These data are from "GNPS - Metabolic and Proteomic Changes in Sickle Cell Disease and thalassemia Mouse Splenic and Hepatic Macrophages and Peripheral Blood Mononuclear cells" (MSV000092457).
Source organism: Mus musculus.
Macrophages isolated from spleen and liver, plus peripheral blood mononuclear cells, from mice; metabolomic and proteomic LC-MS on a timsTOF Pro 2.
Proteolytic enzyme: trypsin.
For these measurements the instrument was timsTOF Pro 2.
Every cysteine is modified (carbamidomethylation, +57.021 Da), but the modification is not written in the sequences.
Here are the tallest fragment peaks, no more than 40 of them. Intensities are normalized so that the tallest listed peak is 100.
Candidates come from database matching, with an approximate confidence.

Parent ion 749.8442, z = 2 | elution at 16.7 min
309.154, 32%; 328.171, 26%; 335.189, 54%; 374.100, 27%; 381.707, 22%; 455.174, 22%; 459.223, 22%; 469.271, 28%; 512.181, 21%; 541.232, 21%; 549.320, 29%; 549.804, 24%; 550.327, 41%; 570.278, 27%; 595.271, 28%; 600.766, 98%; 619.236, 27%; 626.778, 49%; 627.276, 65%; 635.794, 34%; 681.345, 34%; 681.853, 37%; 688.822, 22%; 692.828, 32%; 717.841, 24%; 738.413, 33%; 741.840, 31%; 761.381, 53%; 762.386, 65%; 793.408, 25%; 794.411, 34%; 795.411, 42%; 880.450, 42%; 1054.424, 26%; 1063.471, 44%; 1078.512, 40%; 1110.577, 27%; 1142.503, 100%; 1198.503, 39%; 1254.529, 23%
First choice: DLQDM[+15.9949]SPM[+15.9949]TLSTK
Est. probability: 99%
PTMs: oxidation on M5 and oxidation on M8
Formula: C60H103N15O25S2
Bonds covered: 5 of 12
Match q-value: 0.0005
Protein match: Protein-arginine deiminase type-4 (Padi4, Q9Z183)
Position in protein: 176-188
Species: Mus musculus
Fragment matches:
- 335.189: y3 +STK
- 549.320: y5 +TL
- 793.408: y7 +PM[+15.9949]
- 880.450: y8 +S
- 1142.503: y10 +DM[+15.9949]
- 619.236: b5
- 626.778: y11-18^2
- 627.276: y11-17^2
- 455.174: b4-17
- 717.841: precursor-64^2
- 459.223: int PM[+15.9949]TL